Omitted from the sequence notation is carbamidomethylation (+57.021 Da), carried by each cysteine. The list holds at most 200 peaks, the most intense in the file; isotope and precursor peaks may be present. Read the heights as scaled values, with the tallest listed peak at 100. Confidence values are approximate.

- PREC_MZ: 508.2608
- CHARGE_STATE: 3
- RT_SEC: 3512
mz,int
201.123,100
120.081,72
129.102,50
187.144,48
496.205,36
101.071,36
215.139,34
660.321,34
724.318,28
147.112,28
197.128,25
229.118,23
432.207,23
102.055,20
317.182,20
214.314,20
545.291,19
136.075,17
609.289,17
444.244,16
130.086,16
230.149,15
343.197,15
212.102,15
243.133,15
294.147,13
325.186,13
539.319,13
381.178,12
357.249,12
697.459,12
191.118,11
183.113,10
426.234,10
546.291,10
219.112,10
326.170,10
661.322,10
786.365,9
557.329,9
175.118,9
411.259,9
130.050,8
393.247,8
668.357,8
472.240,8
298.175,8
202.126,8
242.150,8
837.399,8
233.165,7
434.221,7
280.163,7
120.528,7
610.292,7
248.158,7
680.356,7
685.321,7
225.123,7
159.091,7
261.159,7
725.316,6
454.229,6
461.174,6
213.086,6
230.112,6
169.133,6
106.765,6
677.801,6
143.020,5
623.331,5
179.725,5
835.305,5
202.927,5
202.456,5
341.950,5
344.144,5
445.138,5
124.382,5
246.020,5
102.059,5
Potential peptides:
* TLQTLEIDLDSM[Oxidation]K, 99%
Modified residues: oxidation on M12; Chemical formula: C64H111N15O25S; Error: +0.6 ppm; Explained intensity: 53%; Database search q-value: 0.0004; Protein: Keratin, type I cytoskeletal 18 (Krt18, P05784); Location: 295-307; Taxon: Mus musculus; Neutral mass: 1521.761 Da
Peak assignments:
147.11,y1 +K
294.15,y2 +M[Oxidation]
381.18,y3 +S
496.21,y4 +D
609.29,y5 +L
724.32,y6 +D
837.40,y7 +I
215.14,b2 +TL
343.20,b3 +Q
444.24,b4 +T
557.33,b5 +L
129.10,y1-H2O
130.09,y1-NH3
230.15,y2-CH4SO
317.18,y3-CH4SO
432.21,y4-CH4SO
545.29,y5-CH4SO
660.32,y6-CH4SO
197.13,b2-H2O
325.19,b3-H2O
326.17,b3-NH3
426.23,b4-H2O
539.32,b5-H2O
668.36,b6-H2O
187.14,a2
344.14,internal DLD
472.24,internal QTLE
101.07,imm Q
102.06,imm E
546.29,y5-CH4SO M+1
610.29,y5 M+1
661.32,y6-CH4SO M+1
725.32,y6 M+1

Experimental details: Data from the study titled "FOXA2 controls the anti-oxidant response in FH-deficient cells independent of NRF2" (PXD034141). This sample is of Mus musculus origin. Experimental condition: strain: Fh1-/- clone 1 cell line; material: cells; genotype: Fh1 knockout; time: 48 hours culture; extract: RIME immunoprecipitation, on-bead tryptic digest. The proteins underwent trypsin digestion. Spectra were acquired by HCD fragmentation; the instrument was Q Exactive HF.